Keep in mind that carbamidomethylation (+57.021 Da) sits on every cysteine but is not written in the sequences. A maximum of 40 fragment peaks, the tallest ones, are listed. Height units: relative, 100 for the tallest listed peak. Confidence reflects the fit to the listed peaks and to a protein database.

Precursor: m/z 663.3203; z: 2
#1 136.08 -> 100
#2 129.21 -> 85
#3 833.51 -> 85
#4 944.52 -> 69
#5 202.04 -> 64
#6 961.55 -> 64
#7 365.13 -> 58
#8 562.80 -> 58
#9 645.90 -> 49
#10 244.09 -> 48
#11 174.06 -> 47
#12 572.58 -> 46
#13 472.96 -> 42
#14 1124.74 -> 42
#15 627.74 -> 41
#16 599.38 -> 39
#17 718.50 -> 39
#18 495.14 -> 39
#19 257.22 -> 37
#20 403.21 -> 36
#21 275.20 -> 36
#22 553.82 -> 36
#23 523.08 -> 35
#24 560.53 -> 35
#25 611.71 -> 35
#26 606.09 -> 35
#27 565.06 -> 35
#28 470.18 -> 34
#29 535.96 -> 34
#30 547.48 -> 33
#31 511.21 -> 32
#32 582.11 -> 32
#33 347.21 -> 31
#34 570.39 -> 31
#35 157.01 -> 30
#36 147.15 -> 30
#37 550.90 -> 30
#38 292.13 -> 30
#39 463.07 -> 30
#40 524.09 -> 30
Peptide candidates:
  NSYQDAEDKKK 99%
Modified residues: none | Elemental formula: C55H88N16O22 | Theoretical neutral mass: 1324.6259 Da | Matched intensity: 47% | Cleavages seen: 7 of 10 | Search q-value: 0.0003 | From protein: Caldesmon 1 (Cald1, E9QA15) | Measured neutral mass: 1324.626 Da
Interpreted peaks:
ion	m/z
y1+	147.15
y2+	275.20
y3+	403.21
y6+	718.50
y7+	833.51
y8+	961.55
y9+	1124.74
y9++	562.80
b2+	202.04
b3+	365.13
y1-H2O+	129.21
y2-H2O+	257.22
b3-H2O+	347.21
a2+	174.06
immonium Y	136.08

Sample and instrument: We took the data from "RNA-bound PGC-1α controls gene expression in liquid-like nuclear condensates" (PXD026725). In terms of species, the sample is from Mus musculus. C2C12 myotube nuclear extracts incubated with His-tagged PGC-1α CTD (or no bait), RNase A or RNasin pretreatment; His pull-down, TCA precipitation, trypsin digest, C18 cleanup; nanoLC-MS/MS DDA on Orbitrap Fusion Lumos; Progenesis export. For digestion, trypsin was used. Low-resolution MS/MS; allow 0.5 m/z on fragment masses.